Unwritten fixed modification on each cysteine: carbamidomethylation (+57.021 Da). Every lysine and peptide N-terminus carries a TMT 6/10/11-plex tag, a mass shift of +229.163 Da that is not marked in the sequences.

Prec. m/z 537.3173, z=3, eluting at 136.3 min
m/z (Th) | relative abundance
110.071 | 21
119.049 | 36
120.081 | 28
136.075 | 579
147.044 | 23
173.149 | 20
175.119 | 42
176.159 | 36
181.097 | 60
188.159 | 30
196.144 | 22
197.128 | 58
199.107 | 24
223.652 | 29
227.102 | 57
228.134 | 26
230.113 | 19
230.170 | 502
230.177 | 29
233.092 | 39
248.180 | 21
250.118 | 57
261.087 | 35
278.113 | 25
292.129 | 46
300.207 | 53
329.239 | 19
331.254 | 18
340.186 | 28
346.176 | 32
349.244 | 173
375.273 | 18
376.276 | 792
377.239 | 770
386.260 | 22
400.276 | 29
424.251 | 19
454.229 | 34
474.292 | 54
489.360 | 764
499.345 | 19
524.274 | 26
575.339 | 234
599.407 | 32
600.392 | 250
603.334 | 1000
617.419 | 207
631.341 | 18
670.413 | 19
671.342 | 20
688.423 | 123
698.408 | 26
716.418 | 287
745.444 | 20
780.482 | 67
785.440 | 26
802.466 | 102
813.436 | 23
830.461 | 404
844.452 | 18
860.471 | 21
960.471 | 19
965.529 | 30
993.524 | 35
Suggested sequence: FPELNYQLK, 99%
Formula: C71[13C]8H122N14[15N]2O19
Mass error: +1.2 ppm
Backbone bonds with an ion: 8 of 8
Stretches of unproven order: none
Peaks accounted for: 120.081 Imm-F, 136.075 Imm-Y, 199.107 PE-CO internal, 227.102 PE internal, 228.134 LN internal, 230.170 cleaved tag, 250.118 NY-CO internal, 278.113 NY internal, 292.129 YQ internal, 340.186 PEL internal, 349.244 a1+, 376.276 y1+, 377.239 b1+, 454.229 PELN internal, 474.292 b2+, 489.360 y2+, 575.339 a3+, 599.407 y3-H2O+, 600.392 y3-NH3+, 603.334 b3+, 617.419 y3+, 688.423 a4+, 698.408 b4-H2O+, 716.418 b4+, 780.482 y4+, 802.466 a5+, 813.436 b5-NH3+, 830.461 b5+, 965.529 a6+, 993.524 b6+

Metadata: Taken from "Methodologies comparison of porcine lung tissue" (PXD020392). Species sampled: Sus scrofa domesticus. Experimental condition: material: lung tissue; tmt mix: control and hydrogen sulfide inhalation lung samples; fraction: fraction 4. Peptides were produced with trypsin as the protease. Acquisition details: instrument Orbitrap Fusion Lumos, fragmentation HCD.